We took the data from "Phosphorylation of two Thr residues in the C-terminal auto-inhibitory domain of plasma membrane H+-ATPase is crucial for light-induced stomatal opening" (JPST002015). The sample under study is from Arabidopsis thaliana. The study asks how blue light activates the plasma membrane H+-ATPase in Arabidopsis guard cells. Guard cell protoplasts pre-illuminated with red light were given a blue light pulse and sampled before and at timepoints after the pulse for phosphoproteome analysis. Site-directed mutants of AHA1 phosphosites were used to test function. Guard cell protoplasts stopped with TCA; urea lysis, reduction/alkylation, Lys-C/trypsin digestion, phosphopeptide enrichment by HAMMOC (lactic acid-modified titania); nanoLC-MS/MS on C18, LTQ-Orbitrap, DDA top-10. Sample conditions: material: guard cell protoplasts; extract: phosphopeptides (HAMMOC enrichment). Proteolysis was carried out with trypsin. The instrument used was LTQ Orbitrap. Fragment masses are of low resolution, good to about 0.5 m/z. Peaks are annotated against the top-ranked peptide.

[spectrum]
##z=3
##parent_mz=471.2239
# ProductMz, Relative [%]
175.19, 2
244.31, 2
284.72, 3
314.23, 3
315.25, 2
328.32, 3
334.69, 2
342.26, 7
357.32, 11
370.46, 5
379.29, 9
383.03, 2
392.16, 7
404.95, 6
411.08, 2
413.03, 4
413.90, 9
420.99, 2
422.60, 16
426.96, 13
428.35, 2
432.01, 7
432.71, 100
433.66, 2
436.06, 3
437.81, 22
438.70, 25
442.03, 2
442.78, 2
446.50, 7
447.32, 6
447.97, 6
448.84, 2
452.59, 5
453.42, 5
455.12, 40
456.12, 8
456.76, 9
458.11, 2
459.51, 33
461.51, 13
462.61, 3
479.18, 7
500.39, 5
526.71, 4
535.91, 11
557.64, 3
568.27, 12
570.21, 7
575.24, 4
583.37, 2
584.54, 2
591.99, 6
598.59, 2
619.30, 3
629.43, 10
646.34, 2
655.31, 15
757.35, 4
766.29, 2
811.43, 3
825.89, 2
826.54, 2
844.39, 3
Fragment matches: 175.19 [y1] | 314.23 [b3] | 342.26 [y2] | 357.32 [y3-H3PO4] | 379.29 [b7++] | 392.16 [y6++] | 413.90 [b8-H2O++] | 422.60 [b8++] | 438.70 [p-H3PO4+++] | 455.12 [y3] | 456.12 [y3 13C] | 456.76 [y7++] | 479.18 [b9++] | 535.91 [b10++] | 568.27 [y4] | 570.21 [b11-H3PO4++] | 619.30 [b11++] | 629.43 [b6] | 655.31 [y5] | 757.35 [b7] | 844.39 [b8]
Assignment: KGQDAEQSLLS[Phospho]R
ID confidence: high, 99%
Elemental formula: C54H95N18O24P
Mass error: -0.4 ppm
Intensity explained: 42%
Bonds covered: 8 of 11
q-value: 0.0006
Residues the ladder does not order: K1-Q3, D4-A5